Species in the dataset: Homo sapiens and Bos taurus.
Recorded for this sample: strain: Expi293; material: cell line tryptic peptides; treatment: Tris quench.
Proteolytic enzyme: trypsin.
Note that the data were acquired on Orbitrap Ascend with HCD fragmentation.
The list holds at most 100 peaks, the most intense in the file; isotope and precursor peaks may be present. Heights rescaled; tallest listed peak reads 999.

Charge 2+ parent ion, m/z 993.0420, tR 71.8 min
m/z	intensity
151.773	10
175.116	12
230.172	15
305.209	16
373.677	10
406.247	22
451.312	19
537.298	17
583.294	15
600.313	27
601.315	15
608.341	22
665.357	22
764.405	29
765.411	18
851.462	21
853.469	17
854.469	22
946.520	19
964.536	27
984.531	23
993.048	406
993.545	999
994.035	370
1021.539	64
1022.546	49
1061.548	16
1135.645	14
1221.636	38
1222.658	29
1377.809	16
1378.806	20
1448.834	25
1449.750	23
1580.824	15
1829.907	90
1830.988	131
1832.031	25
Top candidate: [TMTpro]-TMAGVSLPAPGVPAWAR
Match probability: 90%
Modifications: a TMTpro tag on the N-terminus
Chemical formula: C84[13C]7H146N22[15N]2O23S
Precursor error: -9.8 ppm
Explained intensity: 28%
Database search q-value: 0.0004
Measured neutral mass: 1984.069 Da
What each peak is: 175.12 = y1, 537.30 = b2, 583.29 = y5-17, 600.31 = y5, 601.32 = y5+i, 608.34 = b3, 665.36 = b4, 851.46 = b6, 853.47 = y8, 946.52 = b7-18, 964.54 = b7, 984.53 = p-17^2, 993.05 = p^2, 1021.54 = y10, 1022.55 = y10+i